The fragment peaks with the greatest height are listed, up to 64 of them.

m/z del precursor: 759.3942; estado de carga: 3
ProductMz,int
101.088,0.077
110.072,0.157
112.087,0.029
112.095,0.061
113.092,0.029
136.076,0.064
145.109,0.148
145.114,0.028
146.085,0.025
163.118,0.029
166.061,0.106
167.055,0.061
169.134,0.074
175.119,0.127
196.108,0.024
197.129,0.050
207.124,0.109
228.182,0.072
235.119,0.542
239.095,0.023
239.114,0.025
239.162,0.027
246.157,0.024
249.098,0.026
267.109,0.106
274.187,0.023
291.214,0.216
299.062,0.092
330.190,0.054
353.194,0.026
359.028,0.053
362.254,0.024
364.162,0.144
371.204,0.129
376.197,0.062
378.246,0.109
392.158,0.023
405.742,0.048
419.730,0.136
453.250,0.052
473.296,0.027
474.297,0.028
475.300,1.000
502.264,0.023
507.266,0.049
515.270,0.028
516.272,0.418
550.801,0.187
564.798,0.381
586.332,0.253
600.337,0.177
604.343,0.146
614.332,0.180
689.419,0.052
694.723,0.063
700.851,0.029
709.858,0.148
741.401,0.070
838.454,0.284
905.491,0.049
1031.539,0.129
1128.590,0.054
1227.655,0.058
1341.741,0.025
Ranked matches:
1. (itraq4)-ANSK(itraq4)SEGS(ph)PVLPHEPSK(itraq4), 0.99
Formula: C87[13C]9H159N25[15N]3O33P; Calculated monoisotopic mass: 2275.1575 Da; Protein match: Traf2 and NCK-interacting protein kinase (Tnik, P83510); Measured neutral mass: 2275.161 Da
Fragment matches: H immonium (110.07) | cleaved tag (145.11) | internal PV-CO (169.13) | internal PV (197.13) | internal PH-CO (207.12) | internal PH (235.12) | internal HE-CO (239.11) | internal HE-H2O (249.10) | internal HE (267.11) | y1-NH3 (274.19) | y1 (291.21) | b2 (330.19) | internal PHE (364.16) | y5++ (371.20) | y2 (378.25) | y6++ (419.73) | b6++ (453.25) | y3 (475.30) | b8-H3PO4++ (516.27) | b9-H3PO4++ (564.80) | y4-H2O (586.33) | y4 (604.34) | b10-H3PO4++ (614.33) | b4 (689.42) | y5 (741.40) | y6 (838.45) | b6 (905.49) | b8-H3PO4 (1031.54) | b9-H3PO4 (1128.59) | b10-H3PO4 (1227.66)

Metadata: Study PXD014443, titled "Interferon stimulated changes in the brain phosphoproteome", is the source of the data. The sample was sourced from Mus musculus. Sample conditions: material: primary astrocytes; extract: singly phosphorylated peptides; fraction: 2. Cleaved with trypsin. Measured on Q Exactive.